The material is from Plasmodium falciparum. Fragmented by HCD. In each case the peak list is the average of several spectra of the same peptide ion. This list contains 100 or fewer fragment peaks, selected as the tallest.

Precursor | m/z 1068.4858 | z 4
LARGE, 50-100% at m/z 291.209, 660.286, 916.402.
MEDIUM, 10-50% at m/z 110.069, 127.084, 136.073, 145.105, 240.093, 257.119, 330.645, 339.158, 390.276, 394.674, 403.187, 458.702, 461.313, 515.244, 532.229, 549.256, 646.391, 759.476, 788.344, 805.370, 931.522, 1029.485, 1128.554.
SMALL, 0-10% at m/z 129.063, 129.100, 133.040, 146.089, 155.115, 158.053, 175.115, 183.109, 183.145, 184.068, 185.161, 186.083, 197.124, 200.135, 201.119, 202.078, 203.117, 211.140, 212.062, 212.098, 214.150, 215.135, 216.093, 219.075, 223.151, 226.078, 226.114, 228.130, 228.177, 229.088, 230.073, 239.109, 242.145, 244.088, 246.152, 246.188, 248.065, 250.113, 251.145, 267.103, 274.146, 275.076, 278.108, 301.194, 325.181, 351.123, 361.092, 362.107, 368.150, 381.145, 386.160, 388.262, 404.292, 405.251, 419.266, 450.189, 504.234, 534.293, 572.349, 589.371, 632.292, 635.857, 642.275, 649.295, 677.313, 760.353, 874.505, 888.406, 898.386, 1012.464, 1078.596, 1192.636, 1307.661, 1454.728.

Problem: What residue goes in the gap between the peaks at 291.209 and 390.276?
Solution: With a residue mass of 99.068, valine (V) matches the gap of 99.067.

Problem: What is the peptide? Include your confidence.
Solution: [iTRAQ4plex]-EEEQQQIVMSC[Carbamidomethyl]NYDDFYNEHLFDNFGDLGQAVK[iTRAQ4plex] (secure)

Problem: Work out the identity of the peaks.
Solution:
110.069  imm H
133.040  imm C(cam)
136.073  imm Y
145.105  intact tag
186.083  GQ internal
202.078  DN-CO internal
214.150  QI-CO internal
216.093  NE-CO internal
219.075  MS internal
223.151  HL-CO internal
226.078  NE-H2O internal
230.073  DN internal
239.109  EH-CO internal
242.145  QI internal
244.088  NE internal
246.152  a1
248.065  SC[Carbamidomethyl] internal
250.113  NY-CO internal
251.145  HL internal
257.119  QQ internal
267.103  EH internal
274.146  b1
275.076  C[Carbamidomethyl]N internal
278.108  NY internal
291.209  y1
362.107  SC[Carbamidomethyl]N internal
368.150  EQQ-H2O internal
381.145  NEH internal
386.160  EQQ internal
390.276  y2
403.187  b2
461.313  y3
504.234  a3
532.229  b3
572.349  y4-NH3
589.371  y4
632.292  a4
642.275  b4-H2O
646.391  y5
660.286  b4
759.476  y6
760.353  a5
788.344  b5
874.505  y7
888.406  a6
898.386  b6-H2O
916.402  b6
931.522  y8
1012.464  b7-NH3
1029.485  b7
1078.596  y9
1128.554  b8
1192.636  y10
1307.661  y11
1454.728  y12

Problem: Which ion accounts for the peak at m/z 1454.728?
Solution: The peak at m/z 1454.728 belongs to y12, i.e. the last 12 residues (FDNFGDLGQAVK), charge 1+.

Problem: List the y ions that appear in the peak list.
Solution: y1, y2, y3, y4, y5, y6, y7, y8, y9, y10, y11 and y12.